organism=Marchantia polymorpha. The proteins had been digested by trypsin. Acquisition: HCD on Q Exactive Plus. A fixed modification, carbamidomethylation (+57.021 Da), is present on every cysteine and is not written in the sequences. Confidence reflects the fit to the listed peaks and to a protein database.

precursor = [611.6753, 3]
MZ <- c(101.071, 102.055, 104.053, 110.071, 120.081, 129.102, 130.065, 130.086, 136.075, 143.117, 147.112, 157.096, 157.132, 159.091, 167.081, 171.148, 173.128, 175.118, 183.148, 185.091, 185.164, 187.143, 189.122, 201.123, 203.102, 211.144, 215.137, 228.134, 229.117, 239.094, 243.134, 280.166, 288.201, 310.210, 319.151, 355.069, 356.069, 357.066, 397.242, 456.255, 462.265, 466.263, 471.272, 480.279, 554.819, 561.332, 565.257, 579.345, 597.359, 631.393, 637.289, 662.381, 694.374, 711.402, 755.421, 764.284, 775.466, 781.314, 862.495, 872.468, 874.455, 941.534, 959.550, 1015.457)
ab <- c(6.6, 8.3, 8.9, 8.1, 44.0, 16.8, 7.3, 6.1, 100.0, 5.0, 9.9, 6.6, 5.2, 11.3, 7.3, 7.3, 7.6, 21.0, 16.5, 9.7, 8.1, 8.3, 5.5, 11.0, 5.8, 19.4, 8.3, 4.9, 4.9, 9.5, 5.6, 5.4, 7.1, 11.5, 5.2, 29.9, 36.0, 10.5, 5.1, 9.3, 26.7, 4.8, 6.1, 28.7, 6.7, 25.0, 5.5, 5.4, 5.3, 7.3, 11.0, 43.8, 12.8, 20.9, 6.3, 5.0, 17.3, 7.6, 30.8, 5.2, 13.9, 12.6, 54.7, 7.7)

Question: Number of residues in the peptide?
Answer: The peptide has 17 residues.

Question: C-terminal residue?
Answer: The residue is arginine (R).

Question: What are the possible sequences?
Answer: PLVSSLNYPSLTVSSLR
ID confidence: secure, 99%

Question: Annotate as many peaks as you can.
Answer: imm(Y) = 136.075; y9 = 959.550; y6 = 662.381; y8 = 862.495; y9^2 = 480.279; y4 = 462.265; y5 = 561.332; y1 = 175.118; b7 = 711.402; b2 = 211.144; y7 = 775.466; a2 = 183.148; b8 = 874.455; b7-NH3 = 694.374; y9-H2O = 941.534; b3 = 310.210; internal SL = 201.123; internal PS = 185.091; internal LT-CO = 187.143; internal LT = 215.137; internal SL-CO = 173.128; internal PS-H2O = 167.081; y2 = 288.201; internal PS-CO = 157.096; y9-H2O^2 = 471.272; b6-H2O = 579.345; b6 = 597.359; b4 = 397.242; internal LN = 228.134; b5-H2O = 466.263

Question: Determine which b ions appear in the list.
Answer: b2, b3, b4, b6, b7 and b8.

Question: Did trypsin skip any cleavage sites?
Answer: No, none.